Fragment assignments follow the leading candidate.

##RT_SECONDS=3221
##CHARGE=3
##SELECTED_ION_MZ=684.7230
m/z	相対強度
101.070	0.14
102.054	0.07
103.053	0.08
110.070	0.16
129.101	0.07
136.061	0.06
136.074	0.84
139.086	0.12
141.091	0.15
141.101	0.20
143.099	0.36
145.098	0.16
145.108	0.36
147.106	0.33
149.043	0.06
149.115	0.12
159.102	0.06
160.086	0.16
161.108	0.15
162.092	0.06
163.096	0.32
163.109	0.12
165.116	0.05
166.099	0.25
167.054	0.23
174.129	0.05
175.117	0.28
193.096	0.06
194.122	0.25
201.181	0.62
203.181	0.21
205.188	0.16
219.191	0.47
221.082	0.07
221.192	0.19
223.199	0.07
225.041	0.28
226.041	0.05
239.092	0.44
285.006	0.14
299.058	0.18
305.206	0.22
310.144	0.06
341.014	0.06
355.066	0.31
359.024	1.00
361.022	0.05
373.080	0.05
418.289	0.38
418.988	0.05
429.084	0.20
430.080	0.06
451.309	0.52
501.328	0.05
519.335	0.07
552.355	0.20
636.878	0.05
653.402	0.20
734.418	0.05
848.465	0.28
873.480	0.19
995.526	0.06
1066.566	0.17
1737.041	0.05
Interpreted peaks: 136.07: Y immonium; 305.21: cleaved tag; 418.29: b1; 451.31: y1; 501.33: b2-18; 519.34: b2; 552.36: y2; 653.40: y3; 734.42: b4; 848.47: b5; 873.48: y5; 995.53: b6; 1066.57: b7
First choice: [iTRAQ8plex]-LTTNNFALGYTTK[iTRAQ8plex] (99%)
Mods: an iTRAQ 8-plex tag on the N-terminus and an iTRAQ 8-plex tag on K13 | Molecular formula: C79[13C]14H150N22[15N]2O27 | Backbone bonds with an ion: 10 of 12 | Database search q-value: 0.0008 | Protein's organism: Drosophila melanogaster | Observed mass: 2051.147 Da | Residues the ladder does not order: T3-N4, G9-Y10

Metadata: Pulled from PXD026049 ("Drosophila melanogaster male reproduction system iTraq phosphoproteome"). Sample origin: Drosophila melanogaster. Sample conditions: material: male reproductive system (testis, accessory gland, ejaculatory duct, ejaculatory bulb); extract: TiO2 phosphopeptide enrichment; mixed conditions: Wolbachia wMel-infected and uninfected males, 3 replicates each. Protein digestion was performed with trypsin. Instrument = Q Exactive HF; fragmentation = HCD.